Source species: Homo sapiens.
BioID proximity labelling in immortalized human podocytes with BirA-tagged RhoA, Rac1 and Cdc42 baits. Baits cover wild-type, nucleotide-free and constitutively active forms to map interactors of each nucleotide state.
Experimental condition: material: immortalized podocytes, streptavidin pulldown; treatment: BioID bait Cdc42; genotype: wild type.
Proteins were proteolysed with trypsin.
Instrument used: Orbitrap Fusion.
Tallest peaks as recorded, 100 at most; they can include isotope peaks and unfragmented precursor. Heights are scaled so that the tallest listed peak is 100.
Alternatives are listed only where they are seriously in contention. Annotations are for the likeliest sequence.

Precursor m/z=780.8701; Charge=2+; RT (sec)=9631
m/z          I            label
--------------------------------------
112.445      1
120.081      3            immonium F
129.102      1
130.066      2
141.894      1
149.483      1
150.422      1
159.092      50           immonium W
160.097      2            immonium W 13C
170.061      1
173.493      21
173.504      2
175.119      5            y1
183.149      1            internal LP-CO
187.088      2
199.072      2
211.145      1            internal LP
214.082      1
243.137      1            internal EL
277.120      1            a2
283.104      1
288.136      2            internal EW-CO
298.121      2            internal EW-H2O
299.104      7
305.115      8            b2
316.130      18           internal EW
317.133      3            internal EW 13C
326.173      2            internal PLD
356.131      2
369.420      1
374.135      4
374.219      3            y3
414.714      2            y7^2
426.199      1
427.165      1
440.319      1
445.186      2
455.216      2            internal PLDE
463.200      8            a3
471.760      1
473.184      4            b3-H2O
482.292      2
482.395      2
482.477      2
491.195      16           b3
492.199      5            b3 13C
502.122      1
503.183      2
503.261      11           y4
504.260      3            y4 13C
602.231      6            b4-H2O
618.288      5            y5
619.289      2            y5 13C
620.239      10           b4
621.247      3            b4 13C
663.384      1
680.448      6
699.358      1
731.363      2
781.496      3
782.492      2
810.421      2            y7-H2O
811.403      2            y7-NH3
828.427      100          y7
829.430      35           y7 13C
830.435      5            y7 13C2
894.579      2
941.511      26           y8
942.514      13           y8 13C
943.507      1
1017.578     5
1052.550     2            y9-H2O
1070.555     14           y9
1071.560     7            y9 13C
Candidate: [+27.9949]-FEWELPLDEAQR
How sure: 85%
Modifications: formylation on the N-terminus | Elemental formula: C71H101N17O23 | Intensity explained: 81% | Bond coverage: 8 of 11 | Protein match: Extended synaptotagmin-1 (ESYT1, Q9BSJ8) | Taxon: Homo sapiens | Observed mass: 1559.726 Da | Order not fixed by the main ion series: F1-E2, P6-L7, A10-Q11